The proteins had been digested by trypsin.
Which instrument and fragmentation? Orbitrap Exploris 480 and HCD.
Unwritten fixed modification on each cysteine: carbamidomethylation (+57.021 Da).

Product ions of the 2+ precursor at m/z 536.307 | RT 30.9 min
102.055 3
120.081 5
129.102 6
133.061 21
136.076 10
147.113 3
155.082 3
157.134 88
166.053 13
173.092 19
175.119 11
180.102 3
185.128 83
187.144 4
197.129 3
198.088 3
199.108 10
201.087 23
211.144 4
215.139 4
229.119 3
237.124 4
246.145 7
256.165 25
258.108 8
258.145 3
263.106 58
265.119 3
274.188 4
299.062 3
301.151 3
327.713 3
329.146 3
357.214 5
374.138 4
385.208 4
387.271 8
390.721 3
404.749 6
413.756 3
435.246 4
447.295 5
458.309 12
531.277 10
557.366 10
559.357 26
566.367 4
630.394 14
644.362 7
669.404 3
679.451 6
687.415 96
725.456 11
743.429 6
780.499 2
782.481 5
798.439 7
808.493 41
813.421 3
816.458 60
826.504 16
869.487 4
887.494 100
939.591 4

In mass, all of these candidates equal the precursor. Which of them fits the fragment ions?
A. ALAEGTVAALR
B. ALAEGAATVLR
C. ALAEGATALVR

Selected: C, ALAEGATALVR.

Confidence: 90%
Marked peaks:
- y1, 175.119
- y2, 274.188
- y3, 387.271
- y4, 458.309
- y5, 559.357
- y6, 630.394
- y7, 687.415
- y8, 816.458
- y9, 887.494
- b2, 185.128
- b3, 256.165
- b4, 385.208
- b9, 798.439
- y7-H2O, 669.404
- y9-H2O, 869.487
- y9-H2O(2+), 435.246
- a2, 157.134
- a4, 357.214
- int AT-H2O, 155.082
- int AT, 173.092
- int AE, 201.087
- int AEG, 258.108
- int GATA, 301.151
- int AEGA, 329.146
- immonium E, 102.055